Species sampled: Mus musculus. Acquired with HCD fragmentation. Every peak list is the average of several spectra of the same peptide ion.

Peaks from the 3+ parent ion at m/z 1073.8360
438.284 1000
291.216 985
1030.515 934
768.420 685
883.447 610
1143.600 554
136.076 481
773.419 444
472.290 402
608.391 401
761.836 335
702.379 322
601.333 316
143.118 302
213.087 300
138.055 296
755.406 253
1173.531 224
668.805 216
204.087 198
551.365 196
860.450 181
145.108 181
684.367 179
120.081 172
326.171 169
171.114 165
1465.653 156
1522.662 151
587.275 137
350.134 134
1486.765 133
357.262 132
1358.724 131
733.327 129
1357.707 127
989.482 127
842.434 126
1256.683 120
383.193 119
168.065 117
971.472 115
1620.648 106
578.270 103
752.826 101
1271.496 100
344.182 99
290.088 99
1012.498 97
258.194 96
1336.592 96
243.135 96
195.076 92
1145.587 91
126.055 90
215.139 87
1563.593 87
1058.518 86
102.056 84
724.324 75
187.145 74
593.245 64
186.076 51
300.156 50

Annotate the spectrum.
{"y2": 438.284, "y1": 291.216, "y7": 1030.515, "y5": 768.420, "y6": 883.447, "y8": 1143.600, "immonium Y": 136.076, "b6": 773.419, "b3": 472.290, "y4": 608.391, "b5": 702.379, "b4": 601.333, "int(GI-CO)": 143.118, "b6-H2O": 755.406, "b10-H3PO4": 1173.531, "y3": 551.365, "b7": 860.450, "whole tag": 145.108, "b5-H2O": 684.367, "immonium F": 120.081, "int(IET-H2O)": 326.171, "int(GI)": 171.114, "b12-H3PO4": 1465.653, "b13-H3PO4": 1522.662, "int(YEG)": 350.134, "y11": 1486.765, "b2": 357.262, "b8": 989.482, "b7-H2O": 842.434, "y9": 1256.683, "b8-H2O": 971.472, "b13": 1620.648, "int(IET)": 344.182, "y7-H2O": 1012.498, "b1": 258.194, "b11-H3PO4": 1336.592, "int(IE)": 243.135, "int(TL)": 215.139, "b9-H3PO4": 1058.518, "immonium E": 102.056, "int(TL-CO)": 187.145, "int(EGI)": 300.156}

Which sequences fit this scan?
[iTRAQ4plex]-LVDETASES[Phospho]DYEGIETLLFDC[Carbamidomethyl]GLFK[iTRAQ4plex]
P(correct): 98%

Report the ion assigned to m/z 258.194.
Ion: b1. m/z: 258.194. Corresponds to the first residue (L), charge 1+.

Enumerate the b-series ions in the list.
b1, b2, b3, b4, b5, b6, b7, b8 and b13.

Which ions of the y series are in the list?
y1, y2, y3, y4, y5, y6, y7, y8, y9 and y11.

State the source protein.
PHD finger protein 11 (Phf11, A6H5X4), residues 232 to 256.